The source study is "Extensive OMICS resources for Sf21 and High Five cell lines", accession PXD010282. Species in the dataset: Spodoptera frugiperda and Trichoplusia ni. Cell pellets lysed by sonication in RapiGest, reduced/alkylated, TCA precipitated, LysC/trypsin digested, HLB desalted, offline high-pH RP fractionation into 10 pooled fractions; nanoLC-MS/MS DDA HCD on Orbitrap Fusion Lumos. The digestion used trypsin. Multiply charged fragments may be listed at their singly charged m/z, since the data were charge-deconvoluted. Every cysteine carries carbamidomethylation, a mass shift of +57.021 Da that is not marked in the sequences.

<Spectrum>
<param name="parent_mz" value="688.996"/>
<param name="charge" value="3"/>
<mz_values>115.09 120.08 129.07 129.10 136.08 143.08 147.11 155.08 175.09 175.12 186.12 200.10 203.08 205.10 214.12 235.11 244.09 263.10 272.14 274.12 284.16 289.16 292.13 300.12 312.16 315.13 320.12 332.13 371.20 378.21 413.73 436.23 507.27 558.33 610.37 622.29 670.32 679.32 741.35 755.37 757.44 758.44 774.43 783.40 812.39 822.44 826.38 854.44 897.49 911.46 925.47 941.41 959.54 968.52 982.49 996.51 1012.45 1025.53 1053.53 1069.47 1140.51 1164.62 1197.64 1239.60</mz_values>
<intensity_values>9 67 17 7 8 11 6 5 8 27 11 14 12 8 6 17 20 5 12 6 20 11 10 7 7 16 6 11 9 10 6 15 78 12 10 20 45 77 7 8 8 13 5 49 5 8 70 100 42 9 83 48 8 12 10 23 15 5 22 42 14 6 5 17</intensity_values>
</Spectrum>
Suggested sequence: VDRPSDLAAAGADFGDAFNR
Reliability: confident, 99%
Could also be: -
Modifications: none
Theoretical neutral mass: 2063.9661 Da
Share of listed intensity explained: 77%
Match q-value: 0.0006
Order not shown by the fragments: V1-R3, P4-D6
Peak identities:
- int(AA-28), 115.09
- imm. F, 120.08
- int(AG), 129.07
- int(AA), 143.08
- y1, 175.12
- int(AAG), 200.10
- int(FG), 205.10
- int(AAA), 214.12
- int(DF-28), 235.11
- int(GAD), 244.09
- int(DF), 263.10
- y2-17, 272.14
- y2, 289.16
- int(PSD), 300.12
- int(AGAD), 315.13
- int(DFG), 320.12
- b3, 371.20
- y3, 436.23
- y4, 507.27
- y5, 622.29
- b6, 670.32
- y6, 679.32
- b7, 783.40
- y7, 826.38
- b8, 854.44
- b9, 925.47
- y8, 941.41
- a10, 968.52
- b10, 996.51
- y9, 1012.45
- b11, 1053.53
- y10, 1069.47
- y11, 1140.51
- b13, 1239.60